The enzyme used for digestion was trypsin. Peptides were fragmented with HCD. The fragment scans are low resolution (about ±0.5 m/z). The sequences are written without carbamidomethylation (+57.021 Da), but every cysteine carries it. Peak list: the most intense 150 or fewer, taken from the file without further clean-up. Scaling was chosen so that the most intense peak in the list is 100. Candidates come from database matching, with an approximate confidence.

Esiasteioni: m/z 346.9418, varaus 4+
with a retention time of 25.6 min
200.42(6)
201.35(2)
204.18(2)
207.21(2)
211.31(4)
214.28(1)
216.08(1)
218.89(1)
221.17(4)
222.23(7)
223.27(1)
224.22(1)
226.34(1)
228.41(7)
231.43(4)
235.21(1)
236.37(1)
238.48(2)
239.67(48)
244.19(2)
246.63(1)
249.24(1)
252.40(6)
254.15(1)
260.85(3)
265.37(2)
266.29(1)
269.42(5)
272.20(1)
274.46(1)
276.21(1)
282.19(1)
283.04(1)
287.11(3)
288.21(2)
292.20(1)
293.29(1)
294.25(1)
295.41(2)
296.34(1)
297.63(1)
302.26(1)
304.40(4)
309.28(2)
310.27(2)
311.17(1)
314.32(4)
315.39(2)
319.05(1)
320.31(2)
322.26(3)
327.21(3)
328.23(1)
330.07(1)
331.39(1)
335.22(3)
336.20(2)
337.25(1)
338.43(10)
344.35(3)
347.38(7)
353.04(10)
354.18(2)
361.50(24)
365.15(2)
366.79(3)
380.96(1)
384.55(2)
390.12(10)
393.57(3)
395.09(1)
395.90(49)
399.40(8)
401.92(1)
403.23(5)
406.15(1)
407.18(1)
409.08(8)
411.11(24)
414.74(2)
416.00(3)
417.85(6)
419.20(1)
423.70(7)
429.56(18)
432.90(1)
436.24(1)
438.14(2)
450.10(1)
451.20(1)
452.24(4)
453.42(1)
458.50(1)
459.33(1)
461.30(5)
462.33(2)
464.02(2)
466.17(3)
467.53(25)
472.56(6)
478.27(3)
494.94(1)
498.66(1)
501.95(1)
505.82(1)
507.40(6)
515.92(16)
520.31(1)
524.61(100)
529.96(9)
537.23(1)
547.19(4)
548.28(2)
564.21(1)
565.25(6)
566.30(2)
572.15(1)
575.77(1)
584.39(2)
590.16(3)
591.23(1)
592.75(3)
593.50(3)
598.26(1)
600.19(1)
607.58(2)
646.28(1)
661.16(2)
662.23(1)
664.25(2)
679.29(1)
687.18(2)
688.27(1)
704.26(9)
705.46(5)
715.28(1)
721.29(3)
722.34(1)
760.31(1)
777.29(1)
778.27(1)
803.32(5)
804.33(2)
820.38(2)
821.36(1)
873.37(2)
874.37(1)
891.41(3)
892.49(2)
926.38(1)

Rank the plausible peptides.
1. VTHNLVNEFRR (confidence 99%)

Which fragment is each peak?
478.27 -> y3; 239.67 -> y3++; 721.29 -> y5; 361.50 -> y5++; 411.11 -> y6++; 467.53 -> y7++; 524.61 -> y8++; 395.90 -> y9+++; 429.56 -> y10+++; 338.43 -> b3; 452.24 -> b4; 565.25 -> b5; 704.26 -> y5-NH3; 390.12 -> b7++ or y9-NH3+++; 453.42 -> b4 iso1; 566.30 -> b5 iso1; 722.34 -> y5 iso1

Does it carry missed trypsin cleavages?
Missed after R10; count 1.